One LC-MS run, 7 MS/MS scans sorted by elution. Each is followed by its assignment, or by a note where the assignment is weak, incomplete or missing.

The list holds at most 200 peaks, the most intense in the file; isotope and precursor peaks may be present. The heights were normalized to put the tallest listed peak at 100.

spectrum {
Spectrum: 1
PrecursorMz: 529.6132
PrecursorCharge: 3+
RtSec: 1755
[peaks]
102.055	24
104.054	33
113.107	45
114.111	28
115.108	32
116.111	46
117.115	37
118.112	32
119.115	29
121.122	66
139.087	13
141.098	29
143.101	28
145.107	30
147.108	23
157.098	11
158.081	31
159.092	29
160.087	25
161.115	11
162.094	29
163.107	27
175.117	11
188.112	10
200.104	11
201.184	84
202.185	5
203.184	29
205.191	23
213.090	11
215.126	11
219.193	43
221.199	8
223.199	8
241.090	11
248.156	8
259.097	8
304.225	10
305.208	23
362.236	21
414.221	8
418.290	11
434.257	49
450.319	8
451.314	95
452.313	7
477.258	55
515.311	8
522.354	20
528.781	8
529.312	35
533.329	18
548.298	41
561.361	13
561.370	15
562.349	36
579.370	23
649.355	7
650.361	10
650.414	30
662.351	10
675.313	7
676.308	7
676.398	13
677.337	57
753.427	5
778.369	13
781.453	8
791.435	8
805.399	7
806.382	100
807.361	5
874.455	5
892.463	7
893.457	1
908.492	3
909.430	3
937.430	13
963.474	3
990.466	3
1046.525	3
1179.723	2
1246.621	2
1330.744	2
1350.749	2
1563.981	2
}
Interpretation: [iTRAQ8plex]-GDAEEMAQK[iTRAQ8plex]
Assignment confidence: 99%
Runners-up: -
Calculated monoisotopic mass: 1585.8231 Da
Precursor mass error: -3.4 ppm
Intensity explained: 49%
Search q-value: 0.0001
Explained peaks: y1 at 451.314 | y2 at 579.370 | y3 at 650.414 | y4 at 781.453 | b1 at 362.236 | b2 at 477.258 | b3 at 548.298 | b4 at 677.337 | b5 at 806.382 | b6 at 937.430 | y2-H2O at 561.361 | y2-NH3 at 562.349 | b7-H2O at 990.466 | a6 at 909.430 | immonium E at 102.055 | immonium M at 104.054 | reporter at 113.107 | reporter at 114.111 | reporter at 115.108 | reporter at 116.111 | reporter at 117.115 | reporter at 118.112 | reporter at 119.115 | reporter at 121.122 | y1 isotope at 452.313

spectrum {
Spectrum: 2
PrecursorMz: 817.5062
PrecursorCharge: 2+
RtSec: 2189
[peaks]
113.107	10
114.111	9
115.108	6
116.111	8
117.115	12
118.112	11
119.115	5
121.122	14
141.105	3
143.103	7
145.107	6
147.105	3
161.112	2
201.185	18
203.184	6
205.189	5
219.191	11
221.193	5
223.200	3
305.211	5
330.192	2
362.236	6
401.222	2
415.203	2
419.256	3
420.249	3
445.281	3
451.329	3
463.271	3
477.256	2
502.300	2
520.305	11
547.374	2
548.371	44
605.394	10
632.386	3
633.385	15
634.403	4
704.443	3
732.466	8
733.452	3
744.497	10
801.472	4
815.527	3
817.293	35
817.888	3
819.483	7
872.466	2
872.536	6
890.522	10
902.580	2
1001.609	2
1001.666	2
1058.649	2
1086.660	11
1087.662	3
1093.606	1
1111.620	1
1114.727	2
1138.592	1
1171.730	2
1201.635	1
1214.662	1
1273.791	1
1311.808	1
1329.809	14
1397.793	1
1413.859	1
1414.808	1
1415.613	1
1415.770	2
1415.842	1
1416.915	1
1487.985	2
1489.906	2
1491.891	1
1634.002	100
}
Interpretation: [iTRAQ8plex]-GTGIVSAPVPK[iTRAQ8plex]
Assignment confidence: 99%
Runners-up: -
Calculated monoisotopic mass: 1633.0024 Da
Precursor mass error: -2.8 ppm
Intensity explained: 45%
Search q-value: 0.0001
Explained peaks: y2 at 548.371 | y4 at 744.497 | y5 at 815.527 | y6 at 902.580 | y8 at 1114.727 | y9 at 1171.730 | b1 at 362.236 | b3 at 520.305 | b4 at 633.385 | b5 at 732.466 | b6 at 819.483 | b7 at 890.522 | b9 at 1086.660 | b2-H2O at 445.281 | b3-H2O at 502.300 | b6-H2O at 801.472 | a4 at 605.394 | a9 at 1058.649 | tag ion at 305.211 | reporter at 113.107 | reporter at 114.111 | reporter at 115.108 | reporter at 116.111 | reporter at 117.115 | reporter at 118.112 | reporter at 119.115 | reporter at 121.122 | b9 isotope at 1087.662

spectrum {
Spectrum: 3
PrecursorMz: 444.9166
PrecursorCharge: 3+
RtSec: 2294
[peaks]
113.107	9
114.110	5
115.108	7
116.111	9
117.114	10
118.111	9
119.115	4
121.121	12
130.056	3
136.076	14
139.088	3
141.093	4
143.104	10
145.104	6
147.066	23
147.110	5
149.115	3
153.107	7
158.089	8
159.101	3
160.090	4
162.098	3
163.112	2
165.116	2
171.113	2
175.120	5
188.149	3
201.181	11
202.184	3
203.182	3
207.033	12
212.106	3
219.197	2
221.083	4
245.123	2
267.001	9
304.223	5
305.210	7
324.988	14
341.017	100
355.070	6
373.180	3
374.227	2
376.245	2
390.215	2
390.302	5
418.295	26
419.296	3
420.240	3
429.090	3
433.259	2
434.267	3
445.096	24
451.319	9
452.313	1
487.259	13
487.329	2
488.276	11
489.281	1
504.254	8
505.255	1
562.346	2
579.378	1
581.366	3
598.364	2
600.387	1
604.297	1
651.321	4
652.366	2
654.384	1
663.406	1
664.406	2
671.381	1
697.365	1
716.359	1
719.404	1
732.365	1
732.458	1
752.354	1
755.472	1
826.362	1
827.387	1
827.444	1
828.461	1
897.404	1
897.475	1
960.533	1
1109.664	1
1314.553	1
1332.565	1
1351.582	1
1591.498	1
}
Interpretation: [iTRAQ8plex]-IYTFNQSR
Assignment confidence: 90%
Runners-up: -
Calculated monoisotopic mass: 1331.7141 Da
Precursor mass error: +10.4 ppm
Intensity explained: 29%
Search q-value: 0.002
Explained peaks: y1 at 175.120 | y3 at 390.215 | y4 at 504.254 | y5 at 651.321 | y6 at 752.354 | b1 at 418.295 | b2 at 581.366 | y1-NH3 at 158.089 | y2-NH3 at 245.123 | y3-NH3 at 373.180 | b3-H2O at 664.406 | a1 at 390.302 | immonium Y at 136.076 | reporter at 113.107 | reporter at 114.110 | reporter at 115.108 | reporter at 116.111 | reporter at 117.114 | reporter at 118.111 | reporter at 119.115 | reporter at 121.121 | b1 isotope at 419.296 | y4 isotope at 505.255

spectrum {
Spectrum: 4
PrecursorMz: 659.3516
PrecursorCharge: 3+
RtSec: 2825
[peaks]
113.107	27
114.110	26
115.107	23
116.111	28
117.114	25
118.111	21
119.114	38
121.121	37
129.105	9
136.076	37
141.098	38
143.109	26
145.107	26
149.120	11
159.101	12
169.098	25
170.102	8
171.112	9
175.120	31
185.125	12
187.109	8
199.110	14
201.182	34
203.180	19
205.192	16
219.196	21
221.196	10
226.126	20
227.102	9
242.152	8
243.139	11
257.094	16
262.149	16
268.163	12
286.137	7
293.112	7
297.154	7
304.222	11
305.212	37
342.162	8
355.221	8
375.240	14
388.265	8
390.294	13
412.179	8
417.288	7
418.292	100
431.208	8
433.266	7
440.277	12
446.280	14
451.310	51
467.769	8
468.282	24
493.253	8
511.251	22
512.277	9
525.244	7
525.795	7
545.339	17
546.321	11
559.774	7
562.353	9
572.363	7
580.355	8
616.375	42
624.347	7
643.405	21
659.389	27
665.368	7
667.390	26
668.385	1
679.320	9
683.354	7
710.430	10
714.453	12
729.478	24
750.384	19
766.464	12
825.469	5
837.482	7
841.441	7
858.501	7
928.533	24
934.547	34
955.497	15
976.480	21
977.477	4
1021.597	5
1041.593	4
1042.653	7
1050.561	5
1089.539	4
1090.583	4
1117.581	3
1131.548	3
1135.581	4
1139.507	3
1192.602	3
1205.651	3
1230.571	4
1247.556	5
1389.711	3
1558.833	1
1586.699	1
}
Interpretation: [iTRAQ8plex]-YSQTGNYELAVALSR
Assignment confidence: 99%
Runners-up: -
Calculated monoisotopic mass: 1975.0318 Da
Precursor mass error: +0.6 ppm
Intensity explained: 35%
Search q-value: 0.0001
Explained peaks: y1 at 175.120 | y2 at 262.149 | y3 at 375.240 | y4 at 446.280 | y5 at 545.339 | y6 at 616.375 | y7 at 729.478 | y8 at 858.501 | b1 at 468.282 | b3 at 683.354 | b5 at 841.441 | b6 at 955.497 | y10-H2O at 1117.581 | b3-H2O at 665.368 | b8-NH3 at 1230.571 | a1 at 440.277 | immonium Y at 136.076 | tag ion at 305.212 | reporter at 113.107 | reporter at 114.110 | reporter at 115.107 | reporter at 116.111 | reporter at 117.114 | reporter at 118.111 | reporter at 119.114 | reporter at 121.121

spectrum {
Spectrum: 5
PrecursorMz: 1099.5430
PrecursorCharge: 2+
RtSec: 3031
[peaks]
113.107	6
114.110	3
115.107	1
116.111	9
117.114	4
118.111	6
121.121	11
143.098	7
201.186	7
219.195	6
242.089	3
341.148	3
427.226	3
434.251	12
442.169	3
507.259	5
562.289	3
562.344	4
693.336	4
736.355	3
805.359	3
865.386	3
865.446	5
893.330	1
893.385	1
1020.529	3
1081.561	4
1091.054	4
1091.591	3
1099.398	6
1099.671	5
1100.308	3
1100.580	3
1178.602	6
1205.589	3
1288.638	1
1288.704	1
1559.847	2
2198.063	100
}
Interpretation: [iTRAQ8plex]-EQMAQQLAEETQGFQR
Assignment confidence: 60%
Runners-up: -
Explained peaks: y4 at 507.259 | y10 at 1178.602 | b1 at 434.251 | b6 at 1020.529 | y11-H2O at 1288.638 | reporter at 113.107 | reporter at 114.110 | reporter at 115.107 | reporter at 116.111 | reporter at 117.114 | reporter at 118.111 | reporter at 121.121

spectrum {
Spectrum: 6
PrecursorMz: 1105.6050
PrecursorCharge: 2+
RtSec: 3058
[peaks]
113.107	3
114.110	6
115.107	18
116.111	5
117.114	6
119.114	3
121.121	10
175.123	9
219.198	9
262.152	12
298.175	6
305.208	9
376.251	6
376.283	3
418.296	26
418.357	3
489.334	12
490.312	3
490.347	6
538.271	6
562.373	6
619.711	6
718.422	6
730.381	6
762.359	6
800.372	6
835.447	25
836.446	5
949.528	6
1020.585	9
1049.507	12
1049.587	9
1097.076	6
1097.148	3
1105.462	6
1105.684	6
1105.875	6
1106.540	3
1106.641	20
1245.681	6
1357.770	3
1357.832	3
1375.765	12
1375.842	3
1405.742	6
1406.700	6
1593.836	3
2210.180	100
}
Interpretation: [iTRAQ8plex]-LATQSNEITIPVTFESR
Assignment confidence: 90%
Runners-up: -
Calculated monoisotopic mass: 2209.1897 Da
Precursor mass error: +2.6 ppm
Intensity explained: 43%
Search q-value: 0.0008
Explained peaks: y1 at 175.123 | y2 at 262.152 | y4 at 538.271 | y7 at 835.447 | y9 at 1049.587 | y12 at 1405.742 | b1 at 418.296 | b2 at 489.334 | b10 at 1375.765 | b9-NH3 at 1245.681 | b10-H2O at 1357.770 | prec-NH3++ at 1097.076 | int(PVT) at 298.175 | reporter at 113.107 | reporter at 114.110 | reporter at 115.107 | reporter at 116.111 | reporter at 117.114 | reporter at 119.114 | reporter at 121.121 | y7 isotope at 836.446

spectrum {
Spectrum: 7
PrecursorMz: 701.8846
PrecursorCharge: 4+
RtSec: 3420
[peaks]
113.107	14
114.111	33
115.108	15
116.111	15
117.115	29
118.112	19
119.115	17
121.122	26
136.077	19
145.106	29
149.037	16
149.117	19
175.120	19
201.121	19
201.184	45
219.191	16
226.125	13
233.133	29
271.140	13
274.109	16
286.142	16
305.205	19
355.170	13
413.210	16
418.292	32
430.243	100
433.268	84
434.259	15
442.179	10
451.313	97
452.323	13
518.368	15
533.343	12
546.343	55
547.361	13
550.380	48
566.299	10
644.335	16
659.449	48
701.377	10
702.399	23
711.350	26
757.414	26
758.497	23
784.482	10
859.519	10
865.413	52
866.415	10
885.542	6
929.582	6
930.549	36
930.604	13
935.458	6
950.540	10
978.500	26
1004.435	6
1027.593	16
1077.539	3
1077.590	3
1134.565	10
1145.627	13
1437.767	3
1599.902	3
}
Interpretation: [iTRAQ8plex]-QILVGDIGDTVEDPYTSFVK[iTRAQ8plex]
Assignment confidence: 90%
Runners-up: -
Calculated monoisotopic mass: 2803.5105 Da
Precursor mass error: -0.4 ppm
Intensity explained: 45%
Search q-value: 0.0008
Explained peaks: y1 at 451.313 | y2 at 550.380 | y4 at 784.482 | y5 at 885.542 | y7 at 1145.627 | b1 at 433.268 | b2 at 546.343 | b3 at 659.449 | b4 at 758.497 | b6 at 930.549 | y5-H2O++ at 434.259 | a2 at 518.368 | immonium Y at 136.077 | reporter at 113.107 | reporter at 114.111 | reporter at 115.108 | reporter at 116.111 | reporter at 117.115 | reporter at 118.112 | reporter at 119.115 | reporter at 121.122

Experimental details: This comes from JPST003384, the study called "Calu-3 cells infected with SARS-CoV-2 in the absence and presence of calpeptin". Biological source: Homo sapiens. Proteolysis was carried out with trypsin. Recorded on TripleTOF 5600.